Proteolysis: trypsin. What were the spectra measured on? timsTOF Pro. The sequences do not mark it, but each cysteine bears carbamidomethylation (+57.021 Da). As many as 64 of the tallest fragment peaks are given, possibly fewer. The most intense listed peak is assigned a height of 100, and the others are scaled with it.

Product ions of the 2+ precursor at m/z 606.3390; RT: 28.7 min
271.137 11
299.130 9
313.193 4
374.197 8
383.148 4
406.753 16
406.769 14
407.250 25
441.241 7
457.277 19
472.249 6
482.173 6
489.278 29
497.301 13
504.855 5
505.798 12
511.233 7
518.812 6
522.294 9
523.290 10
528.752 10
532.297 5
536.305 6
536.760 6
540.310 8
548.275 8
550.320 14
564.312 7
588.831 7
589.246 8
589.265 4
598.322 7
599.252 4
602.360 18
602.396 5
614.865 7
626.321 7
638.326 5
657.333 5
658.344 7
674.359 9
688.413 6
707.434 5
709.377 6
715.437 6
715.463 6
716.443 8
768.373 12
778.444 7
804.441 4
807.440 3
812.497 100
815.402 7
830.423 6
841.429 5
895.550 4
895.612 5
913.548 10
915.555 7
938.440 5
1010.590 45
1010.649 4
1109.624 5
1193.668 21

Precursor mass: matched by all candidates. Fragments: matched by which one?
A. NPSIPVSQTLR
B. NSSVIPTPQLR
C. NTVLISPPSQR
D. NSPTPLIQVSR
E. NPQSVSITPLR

D: NSPTPLIQVSR.

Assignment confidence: near certain, 99%
What each peak is:
  489.278 y4
  602.360 y5
  715.437 y6
  812.497 y7
  406.753 y7 2+
  913.548 y8
  457.277 y8 2+
  1010.590 y9
  505.798 y9 2+
  299.130 b3
  472.249 y4-NH3
  895.550 y8-H2O
  540.310 y10-H2O 2+
  271.137 a3